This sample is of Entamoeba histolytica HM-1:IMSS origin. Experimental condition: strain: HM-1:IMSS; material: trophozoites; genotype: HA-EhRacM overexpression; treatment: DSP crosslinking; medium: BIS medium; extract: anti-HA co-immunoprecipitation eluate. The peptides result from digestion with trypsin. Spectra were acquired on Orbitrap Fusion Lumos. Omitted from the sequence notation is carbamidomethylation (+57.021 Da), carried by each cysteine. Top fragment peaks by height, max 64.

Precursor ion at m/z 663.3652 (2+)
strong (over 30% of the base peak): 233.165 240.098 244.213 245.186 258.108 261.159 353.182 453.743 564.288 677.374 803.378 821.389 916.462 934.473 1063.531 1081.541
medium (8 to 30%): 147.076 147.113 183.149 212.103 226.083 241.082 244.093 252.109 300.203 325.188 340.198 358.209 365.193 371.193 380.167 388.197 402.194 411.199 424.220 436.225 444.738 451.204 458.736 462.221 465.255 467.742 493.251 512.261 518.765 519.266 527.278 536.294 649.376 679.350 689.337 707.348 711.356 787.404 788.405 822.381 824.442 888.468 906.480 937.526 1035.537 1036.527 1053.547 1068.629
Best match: EQLAQHNIFLL
Match probability: 99%
Close rivals: none found
Modifications: none; Monoisotopic mass: 1324.7139 Da; Error: +1.4 ppm; Intensity explained: 67%; Backbone bonds with an ion: 6 of 10; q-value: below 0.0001; From protein: Aspartate--ammonia ligase, putative (EHI_148470, C4LT17); Species: Entamoeba histolytica; Precursor neutral mass: 1324.716 Da
Annotation: [(233.17, "internal IF-CO"), (240.10, "b2-H2O"), (241.08, "b2-NH3"), (245.19, "y2"), (252.11, "internal HN"), (258.11, "b2"), (261.16, "internal IF"), (353.18, "b3-H2O"), (365.19, "internal HNI"), (371.19, "b3"), (380.17, "internal QHN"), (402.19, "b7-H2O²⁺"), (411.20, "b7²⁺"), (424.22, "b4-H2O"), (451.20, "internal AQHN"), (458.74, "b8-H2O²⁺"), (467.74, "b8²⁺"), (493.25, "internal QHNI"), (512.26, "internal HNIF"), (679.35, "a6"), (689.34, "b6-H2O"), (707.35, "b6"), (803.38, "b7-H2O"), (821.39, "b7"), (906.48, "a8"), (916.46, "b8-H2O"), (934.47, "b8"), (1053.55, "a9"), (1063.53, "b9-H2O"), (1068.63, "y9"), (1081.54, "b9")]